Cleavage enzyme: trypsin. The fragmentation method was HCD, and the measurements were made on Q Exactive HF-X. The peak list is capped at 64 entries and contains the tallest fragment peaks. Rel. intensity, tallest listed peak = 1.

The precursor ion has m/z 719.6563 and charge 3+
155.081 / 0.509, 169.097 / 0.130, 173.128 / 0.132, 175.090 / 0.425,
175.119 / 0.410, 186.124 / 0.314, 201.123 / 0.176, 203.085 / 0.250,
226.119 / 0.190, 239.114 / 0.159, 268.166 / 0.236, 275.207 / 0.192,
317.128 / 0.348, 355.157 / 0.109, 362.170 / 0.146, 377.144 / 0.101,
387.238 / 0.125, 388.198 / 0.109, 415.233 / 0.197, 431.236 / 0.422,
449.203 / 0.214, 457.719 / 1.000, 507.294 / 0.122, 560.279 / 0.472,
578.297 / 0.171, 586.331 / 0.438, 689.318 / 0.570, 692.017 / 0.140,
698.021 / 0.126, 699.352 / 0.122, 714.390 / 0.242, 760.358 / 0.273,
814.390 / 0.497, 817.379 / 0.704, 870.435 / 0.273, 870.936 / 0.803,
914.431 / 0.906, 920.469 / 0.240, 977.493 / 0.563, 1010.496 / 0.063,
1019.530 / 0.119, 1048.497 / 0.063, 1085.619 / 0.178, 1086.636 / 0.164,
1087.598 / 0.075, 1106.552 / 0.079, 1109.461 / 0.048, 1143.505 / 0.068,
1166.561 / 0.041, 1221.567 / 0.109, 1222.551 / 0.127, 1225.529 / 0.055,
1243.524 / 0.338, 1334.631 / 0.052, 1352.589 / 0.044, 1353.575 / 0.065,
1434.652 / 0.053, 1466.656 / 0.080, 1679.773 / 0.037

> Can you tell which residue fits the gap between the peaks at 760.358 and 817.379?
They sit 57.021 apart, and that matches glycine (G) (residue mass 57.021).

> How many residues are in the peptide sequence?
21 residues.

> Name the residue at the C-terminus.
R, arginine.

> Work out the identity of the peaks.
175.119 -> y1+ +R | 431.236 -> y4+ +GQA | 560.279 -> y5+ +E | 689.318 -> y6+ +E | 760.358 -> y7+ +A | 817.379 -> y8+ +G | 914.431 -> y9+ +P | 457.719 -> y9++ | 1143.505 -> y12+ +GGD | 155.081 -> b2+ +PG | 268.166 -> b3+ +I | 415.233 -> b4+ +F | 578.297 -> b5+ +Y | 1243.524 -> b12+ | 449.203 -> y9-NH3++ | 387.238 -> a4+ | 226.119 -> PGA internal | 377.144 -> FGGD internal

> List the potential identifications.
PGIFYSDSFGGDPGAEEGQAR
ID confidence: 99%

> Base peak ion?
The annotation at m/z 457.719 is y9++, which stands for the last 9 residues (PGAEEGQAR), charge 2+.

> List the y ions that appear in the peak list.
y1, y4, y5, y6, y7, y8, y9 and y12.

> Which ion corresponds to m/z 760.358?
m/z 760.358 is identified as y7+, representing the last 7 residues (AEEGQAR), charge 1+.

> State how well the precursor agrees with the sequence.
The m/z should be 719.6555 in theory, so the error is +1.1 ppm.